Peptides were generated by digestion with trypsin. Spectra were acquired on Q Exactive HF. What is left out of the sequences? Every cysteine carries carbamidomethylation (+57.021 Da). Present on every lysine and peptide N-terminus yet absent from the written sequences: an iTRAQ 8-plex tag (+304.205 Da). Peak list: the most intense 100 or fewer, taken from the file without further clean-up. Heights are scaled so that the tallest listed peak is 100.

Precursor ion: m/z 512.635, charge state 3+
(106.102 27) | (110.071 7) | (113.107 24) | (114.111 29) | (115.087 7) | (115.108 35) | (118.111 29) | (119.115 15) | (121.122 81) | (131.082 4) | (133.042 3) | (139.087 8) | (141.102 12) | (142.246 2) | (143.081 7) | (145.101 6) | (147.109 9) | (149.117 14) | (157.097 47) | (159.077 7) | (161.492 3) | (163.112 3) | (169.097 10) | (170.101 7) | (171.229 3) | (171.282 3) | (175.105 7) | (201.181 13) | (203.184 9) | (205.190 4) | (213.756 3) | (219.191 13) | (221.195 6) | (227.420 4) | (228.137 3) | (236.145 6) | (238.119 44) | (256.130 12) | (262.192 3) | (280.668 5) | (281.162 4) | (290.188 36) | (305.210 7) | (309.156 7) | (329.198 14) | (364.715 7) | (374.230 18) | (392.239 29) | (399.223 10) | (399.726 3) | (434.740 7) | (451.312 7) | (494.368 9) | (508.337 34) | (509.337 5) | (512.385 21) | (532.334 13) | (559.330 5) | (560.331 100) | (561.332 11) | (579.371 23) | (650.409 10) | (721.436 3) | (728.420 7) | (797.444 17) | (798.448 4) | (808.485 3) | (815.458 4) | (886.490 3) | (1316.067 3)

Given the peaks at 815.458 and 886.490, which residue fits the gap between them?
A residue mass of 71.037, that of alanine (A), matches the observed gap of 71.032.

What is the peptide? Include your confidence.
SPAPASAAAGK (prob. 0.99)

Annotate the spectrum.
560.33	b3+
121.12	reporter ion
238.12	internal PAS-H2O
290.19	y3++
115.11	reporter ion
508.34	y2+
118.11	reporter ion
392.24	b1+
114.11	reporter ion
113.11	reporter ion
579.37	y3+
797.44	b6-H2O+
119.12	reporter ion
532.33	a3+
256.13	internal PAS
141.10	internal PA-CO
561.33	b3+ M+1
650.41	y4+
169.10	internal PA
159.08	internal AS
728.42	b5+
115.09	internal AA-CO
451.31	y1+
143.08	internal AA
305.21	whole tag
509.34	y2+ M+1
815.46	b6+
131.08	internal AS-CO
798.45	b6-H2O+ M+1
808.49	y6+
886.49	b7+
721.44	y5+

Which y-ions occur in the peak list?
y1, y2, y3, y4, y5 and y6.